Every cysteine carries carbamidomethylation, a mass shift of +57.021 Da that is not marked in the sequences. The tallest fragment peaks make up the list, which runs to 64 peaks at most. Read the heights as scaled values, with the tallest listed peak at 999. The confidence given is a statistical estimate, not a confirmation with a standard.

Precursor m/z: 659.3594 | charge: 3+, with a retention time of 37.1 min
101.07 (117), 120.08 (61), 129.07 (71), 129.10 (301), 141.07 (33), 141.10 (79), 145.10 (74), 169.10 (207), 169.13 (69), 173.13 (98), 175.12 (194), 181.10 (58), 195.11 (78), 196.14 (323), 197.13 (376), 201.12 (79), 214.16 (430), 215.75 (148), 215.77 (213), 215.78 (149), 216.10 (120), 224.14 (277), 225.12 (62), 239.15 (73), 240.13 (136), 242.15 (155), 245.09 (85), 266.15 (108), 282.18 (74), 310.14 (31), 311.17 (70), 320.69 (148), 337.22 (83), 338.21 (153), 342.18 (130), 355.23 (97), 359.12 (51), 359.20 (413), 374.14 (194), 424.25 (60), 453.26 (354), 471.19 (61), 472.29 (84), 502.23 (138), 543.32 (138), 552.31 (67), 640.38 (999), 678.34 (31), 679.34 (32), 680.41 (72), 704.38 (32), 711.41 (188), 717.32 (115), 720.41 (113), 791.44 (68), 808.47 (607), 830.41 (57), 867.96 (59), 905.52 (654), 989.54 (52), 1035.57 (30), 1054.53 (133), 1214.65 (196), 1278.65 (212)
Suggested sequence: QLLSQKPM(+15.99)EPPAPAIPSR
Probability correct: 0.99
Other possibilities: none in contention
Formula: C87H146N24O26S
Calculated mass: 1975.0561 Da
Explained intensity: 75%
Bonds covered: 11 of 17
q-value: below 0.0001
Neutral mass: 1975.056 Da
Residues whose order the peaks leave open: Q1-L2, S4-K6, P7-E9, P16-S17
Interpreted peaks:
mz,ion
640.38,y6
905.52,y9
808.47,y8
214.16,a2
359.20,y3
453.26,y9^2
224.14,b2-H2O
1278.65,y12
169.10,internal PA
1214.65,y12-CH4SO
175.12,y1
374.14,internal PM(+15.99)E
711.41,y7
242.15,b2
338.21,b3-NH3
320.69,y6^2
543.32,y5
502.23,internal KPM(+15.99)E
240.13,internal APA
1054.53,b9-NH3
342.18,y3-NH3
216.10,internal SQ
101.07,a1
266.15,internal PPA
173.13,internal LS-CO
355.23,b3
245.09,internal PM(+15.99)
472.29,y4
337.22,b3-H2O
141.10,internal PA-CO
201.12,internal LS
195.11,internal PP
282.18,internal PAI
680.41,b6-H2O
791.44,y8-NH3
552.31,b5-H2O
225.12,b2-NH3
471.19,internal PM(+15.99)EP
424.25,b4-H2O
867.96,y16^2

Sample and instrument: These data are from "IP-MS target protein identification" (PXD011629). Sample details: material: SDS-PAGE gel band of immunoprecipitate; treatment: immunoprecipitation with monoclonal antibody; extract: antibody pull-down, in-gel digest. The digestion used trypsin. Fragmentation used: HCD.